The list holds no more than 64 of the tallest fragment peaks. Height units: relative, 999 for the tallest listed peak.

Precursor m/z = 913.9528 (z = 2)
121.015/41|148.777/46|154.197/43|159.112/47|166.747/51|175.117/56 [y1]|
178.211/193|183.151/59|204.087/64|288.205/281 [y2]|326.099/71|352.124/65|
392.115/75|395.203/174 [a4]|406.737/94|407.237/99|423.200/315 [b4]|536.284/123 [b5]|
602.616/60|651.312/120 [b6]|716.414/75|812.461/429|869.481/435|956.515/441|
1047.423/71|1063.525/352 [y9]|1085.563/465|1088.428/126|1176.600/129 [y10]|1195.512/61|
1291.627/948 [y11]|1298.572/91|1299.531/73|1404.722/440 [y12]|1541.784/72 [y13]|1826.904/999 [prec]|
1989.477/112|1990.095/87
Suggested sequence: VADHIDISNGLAW[Dioxidation]DLR
Certainty: long shot
Precursor neutral mass: 1825.891 Da

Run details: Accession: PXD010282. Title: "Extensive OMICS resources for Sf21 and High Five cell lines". The study's record names Spodoptera frugiperda and Trichoplusia ni. Conditions of this sample: strain: High Five; material: cells; extract: tryptic peptides, high pH reversed-phase prefractionated; method: MaxQuant Andromeda peak list, HCD FTMS. The digestion used trypsin. Charge deconvolution was applied to those fragments whose charge was readable.